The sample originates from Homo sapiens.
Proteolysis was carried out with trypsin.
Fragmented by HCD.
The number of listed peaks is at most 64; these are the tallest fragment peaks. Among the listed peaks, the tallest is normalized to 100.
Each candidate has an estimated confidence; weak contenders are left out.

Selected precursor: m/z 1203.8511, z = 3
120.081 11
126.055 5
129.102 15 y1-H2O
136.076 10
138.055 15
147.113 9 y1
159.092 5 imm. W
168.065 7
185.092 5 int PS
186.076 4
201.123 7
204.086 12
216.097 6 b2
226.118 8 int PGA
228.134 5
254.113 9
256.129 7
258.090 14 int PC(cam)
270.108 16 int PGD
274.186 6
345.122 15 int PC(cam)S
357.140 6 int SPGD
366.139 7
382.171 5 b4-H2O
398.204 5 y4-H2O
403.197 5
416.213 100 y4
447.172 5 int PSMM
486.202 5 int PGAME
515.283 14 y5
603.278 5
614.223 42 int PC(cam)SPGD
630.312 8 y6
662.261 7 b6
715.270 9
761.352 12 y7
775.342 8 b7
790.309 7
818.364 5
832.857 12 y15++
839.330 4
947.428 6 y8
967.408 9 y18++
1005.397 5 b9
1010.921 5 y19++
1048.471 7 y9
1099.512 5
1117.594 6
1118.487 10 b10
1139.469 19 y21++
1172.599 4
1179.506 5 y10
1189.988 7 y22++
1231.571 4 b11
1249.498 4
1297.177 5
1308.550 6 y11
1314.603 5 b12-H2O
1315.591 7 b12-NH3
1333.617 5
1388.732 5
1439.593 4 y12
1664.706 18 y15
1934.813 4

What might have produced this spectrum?
TNPSMMIDDLLTPC(cam)SPGDPGAMEMTWMDVPGDK - confident

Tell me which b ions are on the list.
b2, b6, b7, b9, b10 and b11.

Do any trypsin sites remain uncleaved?
No site was missed.